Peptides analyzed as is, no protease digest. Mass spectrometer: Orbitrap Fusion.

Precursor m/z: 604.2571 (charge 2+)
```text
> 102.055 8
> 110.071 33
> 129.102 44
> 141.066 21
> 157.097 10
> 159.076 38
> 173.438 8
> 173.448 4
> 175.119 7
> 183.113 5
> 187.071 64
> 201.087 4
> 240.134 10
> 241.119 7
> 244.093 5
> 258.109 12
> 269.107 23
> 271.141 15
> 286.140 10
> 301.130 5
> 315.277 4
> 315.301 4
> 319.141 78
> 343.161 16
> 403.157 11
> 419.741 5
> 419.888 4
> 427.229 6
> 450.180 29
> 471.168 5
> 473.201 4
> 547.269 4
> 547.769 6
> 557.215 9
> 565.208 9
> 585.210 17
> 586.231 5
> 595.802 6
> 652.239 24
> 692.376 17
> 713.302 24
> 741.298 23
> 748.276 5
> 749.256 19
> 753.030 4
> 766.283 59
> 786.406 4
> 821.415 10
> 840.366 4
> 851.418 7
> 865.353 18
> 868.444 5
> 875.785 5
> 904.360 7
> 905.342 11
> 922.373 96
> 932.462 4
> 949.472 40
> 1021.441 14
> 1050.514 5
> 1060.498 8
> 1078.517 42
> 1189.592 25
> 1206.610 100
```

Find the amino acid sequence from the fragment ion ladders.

Neutral precursor mass: 1206.500 Da, from m/z 604.2571 at charge 2+.

y ions in order from the C-terminus, measured from water plus a proton (19.018):
y2 319.141: +300.123 = a gap that could be H + Y, or N + W
y3 450.180: +131.039 = M
y4 565.208: +115.028 = D
y5 652.239: +87.031 = S
y6 766.283: +114.044 = N
y7 865.353: +99.070 = V
y8 922.373: +57.020 = G
y9 1021.441: +99.068 = V
Step from the last y ion to MH+: 186.07 = a gap that could be W, or A + D, or E + G

The b ions, taken from the N-terminus, build up from a proton (1.007):
b? 187.071: +186.064 = a gap that could be W, or A + D, or E + G
b? 286.140: +99.069 = V
b? 343.161: +57.021 = G

From these steps alone: [gap 186.064]VGVNSDM[gap 300.123].

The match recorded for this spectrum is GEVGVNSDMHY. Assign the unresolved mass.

186.064: GE, 186.064 by calculation
300.123: HY, 300.122 by calculation
Its calculated mass is 1206.498 Da, and the precursor gives 1206.500.

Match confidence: 0.99
Explained peaks: 922.373 = y8+, 319.141 = y2+, 187.071 = b2+, 766.283 = y6+, 129.102 = VG-CO internal, 159.076 = a2+, 110.071 = H immonium, 450.180 = y3+, 652.239 = y5+, 741.298 = b8-NH3+, 269.107 = MH internal, 749.256 = y6-NH3+, 865.353 = y7+, 343.161 = b4+, 271.141 = GVN internal, 1021.441 = y9+, 905.342 = y8-NH3+, 157.097 = VG internal, 286.140 = b3+, 565.208 = y4+, 102.055 = E immonium, 904.360 = y8-H2O+, 471.168 = SDMH internal, 301.130 = y2-H2O+, 748.276 = y6-H2O+